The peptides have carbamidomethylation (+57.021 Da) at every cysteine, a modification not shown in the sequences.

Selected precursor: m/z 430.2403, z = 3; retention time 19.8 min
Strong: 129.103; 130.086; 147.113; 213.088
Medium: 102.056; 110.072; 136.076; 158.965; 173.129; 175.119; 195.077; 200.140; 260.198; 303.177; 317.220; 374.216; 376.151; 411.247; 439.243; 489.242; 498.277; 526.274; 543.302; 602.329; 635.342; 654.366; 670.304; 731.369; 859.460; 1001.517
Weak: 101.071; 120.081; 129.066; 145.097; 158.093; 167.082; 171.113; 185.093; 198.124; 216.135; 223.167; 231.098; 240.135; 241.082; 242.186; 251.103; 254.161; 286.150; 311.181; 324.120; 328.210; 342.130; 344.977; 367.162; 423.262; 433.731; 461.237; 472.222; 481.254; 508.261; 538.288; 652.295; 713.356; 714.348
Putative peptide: RPGQSKPDYLK
Certainty: 0.99
Modified residues: none | Monoisotopic mass: 1287.6935 Da | Precursor mass error: +4.3 ppm | Bond coverage: 9 of 10 | Order not shown by the fragments: R1-P2
Assignments: 101.071 is imm. Q, 129.103 is y1-H2O, 130.086 is y1-NH3, 136.076 is imm. Y, 147.113 is y1, 242.186 is y2-H2O, 254.161 is b2, 260.198 is y2, 311.181 is b3, 376.151 is int(PDY), 411.247 is a4, 423.262 is y3, 433.731 is b8++, 439.243 is b4, 481.254 is y8-NH3++, 498.277 is a5, 508.261 is b5-H2O, 526.274 is b5, 538.288 is y4, 635.342 is y5, 654.366 is b6

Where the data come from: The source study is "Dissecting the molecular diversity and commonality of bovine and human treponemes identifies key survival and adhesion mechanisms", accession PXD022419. Experimental condition: material: cell pellet. Proteins were cut into peptides with trypsin. Instrument: Q Exactive.